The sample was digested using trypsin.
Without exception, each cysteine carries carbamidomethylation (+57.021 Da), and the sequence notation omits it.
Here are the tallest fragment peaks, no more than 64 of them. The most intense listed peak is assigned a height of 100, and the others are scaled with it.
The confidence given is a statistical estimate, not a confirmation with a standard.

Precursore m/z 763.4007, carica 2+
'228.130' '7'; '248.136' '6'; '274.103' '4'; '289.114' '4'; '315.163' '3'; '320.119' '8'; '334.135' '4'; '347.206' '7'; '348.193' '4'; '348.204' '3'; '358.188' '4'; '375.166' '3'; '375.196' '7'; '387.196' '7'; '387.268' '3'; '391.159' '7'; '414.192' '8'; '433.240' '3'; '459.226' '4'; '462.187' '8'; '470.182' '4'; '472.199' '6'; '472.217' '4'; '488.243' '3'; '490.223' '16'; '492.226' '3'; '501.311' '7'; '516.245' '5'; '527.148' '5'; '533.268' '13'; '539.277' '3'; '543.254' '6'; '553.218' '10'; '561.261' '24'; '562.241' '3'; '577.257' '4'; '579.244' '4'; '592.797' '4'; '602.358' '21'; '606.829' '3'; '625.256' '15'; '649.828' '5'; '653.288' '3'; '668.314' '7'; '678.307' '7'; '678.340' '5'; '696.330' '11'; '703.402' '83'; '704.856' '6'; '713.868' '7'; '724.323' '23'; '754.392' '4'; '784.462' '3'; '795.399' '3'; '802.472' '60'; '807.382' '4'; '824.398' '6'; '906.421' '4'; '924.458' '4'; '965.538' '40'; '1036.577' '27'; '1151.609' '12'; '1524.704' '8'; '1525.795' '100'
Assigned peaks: 387.268 -> y3 +VIR, 501.311 -> y4 +N, 602.358 -> y5 +T, 703.402 -> y6 +T, 802.472 -> y7 +V, 965.538 -> y8 +Y, 1036.577 -> y9 +A, 1151.609 -> y10 +D, 649.828 -> y11++ +F, 678.340 -> y12++ +G, 713.868 -> y13++ +A, 228.130 -> b3 +VAG, 375.196 -> b4 +F, 490.223 -> b5 +D, 561.261 -> b6 +A, 724.323 -> b7 +Y, 924.458 -> b9 +VT, 784.462 -> y7-H2O, 704.856 -> y13-H2O++, 472.217 -> b5-H2O, 543.254 -> b6-H2O, 906.421 -> b9-H2O, 347.206 -> a4, 533.268 -> a6, 696.330 -> a7, 754.392 -> precursor-H2O++, 1525.795 -> precursor, 315.163 -> internal TNV, 320.119 -> internal GFD, 334.135 -> internal FDA, 391.159 -> internal AGFD
Sequence: VAGFDAYVTTNVIR [confident]
Formula: C69H108N18O21 | Calculated monoisotopic mass: 1524.7936 Da | Matched intensity: 76% | Cleavages seen: 11 of 13 | Order taken from the database: V12-R14